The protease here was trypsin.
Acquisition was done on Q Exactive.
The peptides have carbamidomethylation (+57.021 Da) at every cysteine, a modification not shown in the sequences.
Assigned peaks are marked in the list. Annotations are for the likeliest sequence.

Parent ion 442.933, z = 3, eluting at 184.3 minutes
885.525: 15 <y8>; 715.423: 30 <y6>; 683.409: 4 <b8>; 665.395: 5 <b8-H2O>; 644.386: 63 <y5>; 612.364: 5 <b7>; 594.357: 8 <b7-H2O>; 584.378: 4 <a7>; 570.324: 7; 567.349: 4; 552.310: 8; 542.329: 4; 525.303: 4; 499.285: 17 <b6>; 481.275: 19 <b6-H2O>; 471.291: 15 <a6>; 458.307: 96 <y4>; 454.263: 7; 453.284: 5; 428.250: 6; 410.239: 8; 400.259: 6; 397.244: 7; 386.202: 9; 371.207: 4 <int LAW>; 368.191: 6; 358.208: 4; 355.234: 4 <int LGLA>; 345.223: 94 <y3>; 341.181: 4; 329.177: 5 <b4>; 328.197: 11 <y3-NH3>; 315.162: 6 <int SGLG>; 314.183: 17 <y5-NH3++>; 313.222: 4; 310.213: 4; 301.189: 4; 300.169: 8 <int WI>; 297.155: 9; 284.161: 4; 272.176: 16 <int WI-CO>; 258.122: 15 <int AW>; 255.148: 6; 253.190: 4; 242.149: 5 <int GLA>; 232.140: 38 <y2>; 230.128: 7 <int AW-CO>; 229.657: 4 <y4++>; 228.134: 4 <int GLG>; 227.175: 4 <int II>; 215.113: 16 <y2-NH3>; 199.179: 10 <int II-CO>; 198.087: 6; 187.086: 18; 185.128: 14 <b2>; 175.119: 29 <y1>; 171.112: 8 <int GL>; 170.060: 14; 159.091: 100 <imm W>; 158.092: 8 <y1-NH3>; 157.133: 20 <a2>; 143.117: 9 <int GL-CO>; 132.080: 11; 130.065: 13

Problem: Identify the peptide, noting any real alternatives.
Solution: IASGLGLAWIIGR
Est. probability: 99%

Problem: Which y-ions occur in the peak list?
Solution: y1, y2, y3, y4, y5, y6 and y8.

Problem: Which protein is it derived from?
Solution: Glutathione S-transferase 3, mitochondrial (Mgst3, Q9CPU4, Mus musculus), residues 85 to 97.

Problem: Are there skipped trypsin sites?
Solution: Count: 0.

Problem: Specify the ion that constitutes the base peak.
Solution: You are looking at imm W at m/z 159.091, which corresponds to the immonium ion of tryptophan.